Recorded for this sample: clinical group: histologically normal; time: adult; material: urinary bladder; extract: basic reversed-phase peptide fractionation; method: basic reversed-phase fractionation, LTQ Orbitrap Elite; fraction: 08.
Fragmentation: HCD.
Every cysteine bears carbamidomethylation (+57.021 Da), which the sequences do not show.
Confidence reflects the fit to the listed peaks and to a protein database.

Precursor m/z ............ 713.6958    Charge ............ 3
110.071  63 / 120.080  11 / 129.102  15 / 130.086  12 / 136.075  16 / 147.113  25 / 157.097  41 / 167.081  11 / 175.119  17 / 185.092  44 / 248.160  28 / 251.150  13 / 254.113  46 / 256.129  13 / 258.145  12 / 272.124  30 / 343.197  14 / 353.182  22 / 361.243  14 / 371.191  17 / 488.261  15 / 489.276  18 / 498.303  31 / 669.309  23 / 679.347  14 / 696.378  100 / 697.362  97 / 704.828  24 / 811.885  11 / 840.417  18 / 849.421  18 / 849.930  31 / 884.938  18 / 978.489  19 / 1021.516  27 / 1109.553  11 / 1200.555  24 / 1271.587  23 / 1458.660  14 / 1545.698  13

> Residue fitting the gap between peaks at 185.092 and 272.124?
Gap 87.032: serine (S), residue mass 87.032.

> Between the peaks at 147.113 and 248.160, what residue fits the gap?
Gap: 101.047 | Match: threonine (T) | Residue mass: 101.048

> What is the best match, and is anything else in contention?
PSSVAPSFRPEDELEHLTK
Match probability: 99%

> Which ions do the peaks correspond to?
110.071: imm H, 120.080: imm F, 129.102: y1-H2O, 130.086: y1-NH3, 147.113: y1, 157.097: a2, 167.081: b2-H2O, 185.092: b2, 248.160: y2, 251.150: int HL, 254.113: b3-H2O, 256.129: int APS, 258.145: int SVA, 272.124: b3, 343.197: a4, 353.182: b4-H2O, 361.243: y3, 371.191: b4, 488.261: int PSFR, 498.303: y4, 840.417: y14-H2O^2, 849.421: y14^2, 849.930: y14^2 iso1, 884.938: y15^2, 1021.516: y18^2